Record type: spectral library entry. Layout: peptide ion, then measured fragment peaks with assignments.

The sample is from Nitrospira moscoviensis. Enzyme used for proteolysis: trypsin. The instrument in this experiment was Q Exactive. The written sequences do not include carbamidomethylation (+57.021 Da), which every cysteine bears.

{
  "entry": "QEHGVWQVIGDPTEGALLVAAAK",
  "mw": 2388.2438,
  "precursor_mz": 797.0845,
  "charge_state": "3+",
  "mzs": [170.059, 171.112, 173.128, 175.118, 181.096, 183.112, 183.148, 185.127, 185.164, 187.144, 199.107, 201.122, 213.086, 213.158, 215.138, 218.148, 228.134, 286.138, 289.185, 310.139, 360.221, 377.682, 419.204, 424.194, 424.690, 433.201, 435.163, 452.185, 456.205, 459.291, 460.227, 473.728, 482.733, 506.237, 533.247, 534.232, 537.314, 551.252, 569.294, 570.835, 572.374, 682.369, 685.466, 707.417, 719.323, 720.315, 736.343, 737.335, 781.453, 813.520, 847.384, 848.365, 865.389, 942.548, 946.449, 947.438, 964.459, 1043.605, 1077.540, 1122.626, 1140.659, 1249.602, 1312.713, 1313.698],
  "intensities": [16, 45, 27, 31, 32, 16, 27, 22, 26, 18, 48, 32, 18, 17, 23, 17, 17, 18, 21, 26, 53, 18, 17, 30, 33, 61, 23, 19, 17, 37, 17, 18, 17, 18, 18, 35, 46, 42, 21, 30, 27, 19, 17, 22, 26, 19, 16, 44, 19, 76, 35, 49, 100, 51, 17, 55, 75, 25, 22, 16, 77, 23, 35, 21],
  "assignment": ["", "IG internal", "", "", "PT-H2O internal", "", "", "AL internal", "VI-CO internal", "", "PT internal", "y(2)-NH3", "DP internal", "VI internal", "", "y(2)", "QV internal", "IGD internal", "y(3)", "", "y(4)", "", "", "b(7)-H2O^2", "b(7)-NH3^2", "b(7)^2", "b(4)-NH3", "b(4)", "PTEGA internal", "y(5)", "", "b(8)-H2O^2", "b(8)^2", "", "b(5)-H2O", "b(5)-NH3", "", "b(5)", "PTEGAL internal", "y(12)^2", "y(6)", "", "y(7)", "", "b(6)-H2O", "b(6)-NH3", "", "b(6)", "", "y(9)", "b(7)-H2O", "b(7)-NH3", "b(7)", "y(10)", "b(8)-H2O", "b(8)-NH3", "b(8)", "y(11)", "b(9)", "", "y(12)", "b(11)", "y(14)", ""]
}
Confidence: 0.99